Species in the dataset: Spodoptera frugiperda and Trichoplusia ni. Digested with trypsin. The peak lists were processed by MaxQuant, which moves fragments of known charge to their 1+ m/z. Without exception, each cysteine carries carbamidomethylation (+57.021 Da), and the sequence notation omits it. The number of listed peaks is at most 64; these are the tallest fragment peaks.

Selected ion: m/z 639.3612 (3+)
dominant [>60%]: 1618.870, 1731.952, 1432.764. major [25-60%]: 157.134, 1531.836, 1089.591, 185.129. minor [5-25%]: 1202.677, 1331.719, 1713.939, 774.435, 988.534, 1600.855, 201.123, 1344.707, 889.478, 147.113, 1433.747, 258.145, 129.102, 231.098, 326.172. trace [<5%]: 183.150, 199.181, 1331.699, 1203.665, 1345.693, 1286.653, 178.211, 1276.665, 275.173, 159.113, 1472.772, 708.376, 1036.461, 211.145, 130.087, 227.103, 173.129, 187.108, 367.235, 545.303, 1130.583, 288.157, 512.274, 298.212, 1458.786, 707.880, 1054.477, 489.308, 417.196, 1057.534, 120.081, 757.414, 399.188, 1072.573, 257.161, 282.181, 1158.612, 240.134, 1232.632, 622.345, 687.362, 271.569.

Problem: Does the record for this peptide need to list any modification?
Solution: Negative.

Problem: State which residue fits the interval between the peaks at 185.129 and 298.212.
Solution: The interval measures 113.083 and matches leucine or isoleucine (L/I), residue mass 113.084.

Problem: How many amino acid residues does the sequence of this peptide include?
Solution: Peptide length = 17 residues.

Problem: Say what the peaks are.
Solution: 1618.870 y14 | 1731.952 y15 | 1432.764 y12 | 157.134 a2 | 1531.836 y13 | 1089.591 y9 | 185.129 b2 | 1202.677 y10 | 1331.719 y11 | 1713.939 y15-18 | 988.534 y8 | 1600.855 y14-18 | 201.123 internal LS | 889.478 y7 | 147.113 y1 | 258.145 y2-17 | 129.102 y1-18 | 231.098 internal TE | 275.173 y2 | 159.113 internal SV-28 | 708.376 y12-17^2 | 130.087 y1-17 | 173.129 internal LS-28 | 187.108 internal SV | 367.235 b4-18 | 545.303 y9^2 | 288.157 internal SVT | 298.212 b3 | 707.880 y12-18^2 | 489.308 y4 | 417.196 internal SVTE | 757.414 y6-17 | 1072.573 y9-17 | 257.161 y2-18

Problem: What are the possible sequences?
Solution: ALLSVTELTVDRETLQK
Conf.: 0.99

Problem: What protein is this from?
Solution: Rab GTPase-binding effector protein 1 isoform X1 (LOC113502180, A0A7E5WFD3, Trichoplusia ni), residues 310 to 326.

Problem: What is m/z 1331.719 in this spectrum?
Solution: At m/z 1331.719: y11, corresponding to the last 11 residues (ELTVDRETLQK), charge 1+.

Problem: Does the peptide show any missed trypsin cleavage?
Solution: Yes; the enzyme missed 1, after R12.